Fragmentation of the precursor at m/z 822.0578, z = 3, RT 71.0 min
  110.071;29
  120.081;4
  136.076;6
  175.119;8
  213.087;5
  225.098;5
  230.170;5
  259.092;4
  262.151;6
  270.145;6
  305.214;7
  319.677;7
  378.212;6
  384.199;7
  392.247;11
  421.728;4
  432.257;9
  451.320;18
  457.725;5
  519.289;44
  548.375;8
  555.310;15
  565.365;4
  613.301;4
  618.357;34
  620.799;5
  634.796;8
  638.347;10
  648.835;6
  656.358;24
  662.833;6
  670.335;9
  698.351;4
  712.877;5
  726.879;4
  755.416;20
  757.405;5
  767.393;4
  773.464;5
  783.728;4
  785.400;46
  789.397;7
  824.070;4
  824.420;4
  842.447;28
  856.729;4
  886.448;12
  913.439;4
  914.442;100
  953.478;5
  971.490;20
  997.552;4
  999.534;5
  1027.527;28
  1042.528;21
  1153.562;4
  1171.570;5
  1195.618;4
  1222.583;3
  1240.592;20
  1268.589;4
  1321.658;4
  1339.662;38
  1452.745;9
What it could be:
1. (+304.21)-SYTEEIVS(+79.97)EAESHVSGISR - 99%
Mods: a TMTpro tag on the N-terminus and phosphorylation on S8 | Calculated mass: 2463.1491 Da | Share of listed intensity explained: 82% | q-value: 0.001 | Organism: Homo sapiens | Neutral mass: 2463.152 Da | Termini: one end was not made by the enzyme | Order not shown by the fragments: V7-S8, G16-I17
Peak labels: 175.119 (y1); 262.151 (y2); 432.257 (y4); 519.289 (y5); 618.357 (y6); 755.416 (y7); 378.212 (y7++); 842.447 (y8); 421.728 (y8++); 971.490 (y9); 1042.528 (y10); 1171.570 (y11); 392.247 (b1); 555.310 (b2); 656.358 (b3); 785.400 (b4); 914.442 (b5); 1027.527 (b6); 953.478 (y9-H2O); 1153.562 (y11-H2O); 1240.592 (y12-H3PO4); 620.799 (y12-H3PO4++); 1339.662 (y13-H3PO4); 670.335 (y13-H3PO4++); 1452.745 (y14-H3PO4); 726.879 (y14-H3PO4++); 638.347 (b3-H2O); 767.393 (b4-H2O); 1195.618 (b8-H3PO4); 757.405 (a4); 886.448 (a5); 999.534 (a6); 789.397 (precursor-H3PO4+++); 225.098 (int(SH)); 259.092 (int(EE)); 110.071 (imm. H); 136.076 (imm. Y); 305.214 (tag ion)

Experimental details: Organism(s): Homo sapiens. The sample: strain: HEC-50B; material: cells; time: 12 days culture; extract: phosphopeptides (Fe-NTA enrichment); mixed conditions: wild type and MAPK14 knockout, 2D monolayer and 3D spheroid; fraction: 3. Proteolytic enzyme: trypsin. The instrument was Orbitrap Exploris 480, and the fragmentation method was HCD.